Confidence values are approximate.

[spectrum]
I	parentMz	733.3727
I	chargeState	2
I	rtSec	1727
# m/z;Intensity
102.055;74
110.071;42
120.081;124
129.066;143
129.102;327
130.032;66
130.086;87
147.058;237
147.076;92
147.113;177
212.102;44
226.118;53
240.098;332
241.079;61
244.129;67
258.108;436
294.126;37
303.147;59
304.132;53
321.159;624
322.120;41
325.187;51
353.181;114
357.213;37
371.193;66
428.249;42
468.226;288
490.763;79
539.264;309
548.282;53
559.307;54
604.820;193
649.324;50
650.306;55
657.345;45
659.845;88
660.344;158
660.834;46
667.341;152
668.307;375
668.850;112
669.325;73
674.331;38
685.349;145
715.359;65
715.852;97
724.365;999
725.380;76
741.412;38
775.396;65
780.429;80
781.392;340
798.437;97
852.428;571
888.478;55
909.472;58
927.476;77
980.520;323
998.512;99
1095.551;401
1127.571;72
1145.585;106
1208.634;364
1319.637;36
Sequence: EQLDKAIEAFC(pam)K
Confidence: strong
Formula: C64H104N16O21S
Bonds covered: 11 of 11
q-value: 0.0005
Taxon: Akkermansia muciniphila
Fragment assignments:
precursor-H2O(2+)	724.365
y2	321.159
y7	852.428
b2	258.108
y9	1095.551
y5	668.307
y10	1208.634
y6	781.392
b2-H2O	240.098
y1-H2O	129.102
y8	980.520
y4	539.264
y3	468.226
y10(2+)	604.820
y1	147.113
y11-NH3(2+)	660.344
b6-H2O	667.341
b6	685.349
imm. F	120.081
b3-H2O	353.181
y11(2+)	668.850
b10	1145.585
b9	998.512
b7	798.437
y11-H2O(2+)	659.845
y1-NH3	130.086
b7-H2O	780.429
y8(2+)	490.763
b8	927.476
a1	102.055
b10-H2O	1127.571
int DK	244.129
b3	371.193
b2-NH3	241.079
y2-H2O	303.147
b8-H2O	909.472
y9(2+)	548.282
y2-NH3	304.132
int LDKA	428.249
int FC(pam)	322.120
int FC(pam)-CO	294.126
int LDK	357.213
b11	1319.637

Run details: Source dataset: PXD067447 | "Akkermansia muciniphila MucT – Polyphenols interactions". Source organism: Akkermansia muciniphila ATCC BAA-835. Sample conditions: strain: MucT (ATCC BAA-835); material: cells; medium: basal medium; treatment: vehicle control; time: 21 h. enzyme=trypsin. How were the spectra acquired? On Orbitrap Exploris 480, using HCD.